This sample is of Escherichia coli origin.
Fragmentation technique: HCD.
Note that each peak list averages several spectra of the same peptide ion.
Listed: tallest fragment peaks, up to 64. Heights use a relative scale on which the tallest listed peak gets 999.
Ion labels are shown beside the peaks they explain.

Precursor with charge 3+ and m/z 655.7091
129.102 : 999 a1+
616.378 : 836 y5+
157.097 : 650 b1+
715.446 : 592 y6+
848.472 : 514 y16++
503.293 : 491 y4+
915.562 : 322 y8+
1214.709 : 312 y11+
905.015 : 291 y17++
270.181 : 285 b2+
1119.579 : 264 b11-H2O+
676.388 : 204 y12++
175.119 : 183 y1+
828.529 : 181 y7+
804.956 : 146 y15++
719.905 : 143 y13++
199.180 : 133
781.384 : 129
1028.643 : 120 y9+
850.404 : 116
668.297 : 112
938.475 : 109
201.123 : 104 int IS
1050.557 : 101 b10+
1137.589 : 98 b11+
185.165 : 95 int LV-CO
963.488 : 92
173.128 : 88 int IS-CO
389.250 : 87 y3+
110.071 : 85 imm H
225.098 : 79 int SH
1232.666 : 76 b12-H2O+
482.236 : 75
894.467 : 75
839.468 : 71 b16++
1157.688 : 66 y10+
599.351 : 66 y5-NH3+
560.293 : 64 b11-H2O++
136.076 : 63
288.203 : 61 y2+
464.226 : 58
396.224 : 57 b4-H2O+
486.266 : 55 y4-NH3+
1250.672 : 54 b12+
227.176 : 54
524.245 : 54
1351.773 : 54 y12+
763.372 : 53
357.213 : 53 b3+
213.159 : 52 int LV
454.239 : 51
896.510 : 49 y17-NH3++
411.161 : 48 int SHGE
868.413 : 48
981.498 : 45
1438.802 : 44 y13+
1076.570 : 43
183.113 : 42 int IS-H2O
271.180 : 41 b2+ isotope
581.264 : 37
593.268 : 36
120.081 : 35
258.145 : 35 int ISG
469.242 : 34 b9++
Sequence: [+43.0058]-IISGISHGEISLVLNTLR, 0.99
Modified residues: carbamylation on the N-terminus | Share of listed intensity explained: 85% | Backbone bonds with an ion: 16 of 17 | Organism: Escherichia coli | Order not shown by the fragments: G4-I5